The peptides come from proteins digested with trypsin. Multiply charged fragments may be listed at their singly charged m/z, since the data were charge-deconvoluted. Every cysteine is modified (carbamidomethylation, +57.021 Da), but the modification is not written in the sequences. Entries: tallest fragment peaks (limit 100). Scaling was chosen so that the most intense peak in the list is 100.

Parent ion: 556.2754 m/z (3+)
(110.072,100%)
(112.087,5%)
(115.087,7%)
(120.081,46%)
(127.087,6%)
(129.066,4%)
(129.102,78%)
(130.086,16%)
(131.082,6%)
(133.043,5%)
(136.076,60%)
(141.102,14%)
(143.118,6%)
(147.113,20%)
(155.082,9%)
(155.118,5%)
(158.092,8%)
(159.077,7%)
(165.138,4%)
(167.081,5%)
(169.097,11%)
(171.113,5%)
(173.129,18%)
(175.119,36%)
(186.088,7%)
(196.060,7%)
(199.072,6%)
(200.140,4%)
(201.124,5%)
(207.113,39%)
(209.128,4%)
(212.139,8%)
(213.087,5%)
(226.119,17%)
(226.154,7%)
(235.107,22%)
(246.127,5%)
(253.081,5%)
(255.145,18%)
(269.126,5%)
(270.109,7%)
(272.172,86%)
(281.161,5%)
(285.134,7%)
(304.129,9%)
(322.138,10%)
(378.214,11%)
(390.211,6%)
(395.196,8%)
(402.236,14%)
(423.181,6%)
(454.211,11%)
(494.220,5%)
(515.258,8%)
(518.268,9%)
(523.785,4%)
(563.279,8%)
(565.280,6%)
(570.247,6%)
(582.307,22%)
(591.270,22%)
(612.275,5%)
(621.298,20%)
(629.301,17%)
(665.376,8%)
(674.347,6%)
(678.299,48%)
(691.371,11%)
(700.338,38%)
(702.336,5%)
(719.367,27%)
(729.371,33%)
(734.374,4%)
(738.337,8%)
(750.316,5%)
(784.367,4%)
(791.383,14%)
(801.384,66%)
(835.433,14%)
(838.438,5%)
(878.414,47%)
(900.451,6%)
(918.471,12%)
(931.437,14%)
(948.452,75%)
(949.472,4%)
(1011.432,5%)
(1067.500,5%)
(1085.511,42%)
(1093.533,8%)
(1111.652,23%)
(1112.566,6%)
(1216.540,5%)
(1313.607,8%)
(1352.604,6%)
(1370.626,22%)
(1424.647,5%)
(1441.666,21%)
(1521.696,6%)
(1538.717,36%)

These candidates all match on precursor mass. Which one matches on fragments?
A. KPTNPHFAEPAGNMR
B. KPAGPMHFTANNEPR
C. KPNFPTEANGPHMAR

B

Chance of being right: 99%
Assigned peaks: 110.07 imm(H), 112.09 imm(R-17), 120.08 imm(F), 127.09 internal GP-28, 129.07 internal AG, 155.08 internal GP, 158.09 y1-17, 169.10 b4-17^2+, 175.12 y1, 186.09 internal AN, 209.13 b2-17, 226.12 internal PAG, 226.15 b2, 255.15 y2-17, 272.17 y2, 285.13 internal HF, 423.18 internal GPMH, 454.21 internal PAGPM, 515.26 y4, 565.28 b6-17, 582.31 b6, 591.27 internal PAGPMH, 612.28 y5-17, 629.30 y5, 691.37 a7, 700.34 y6, 702.34 b7-17, 719.37 b7, 738.34 b14-17^2+, 801.38 y7, 948.45 y8, 949.47 b9-18, 1067.50 y9-18, 1085.51 y9, 1313.61 y11, 1370.63 y12, 1424.65 y13-17, 1441.67 y13, 1521.70 y14-17, 1538.72 y14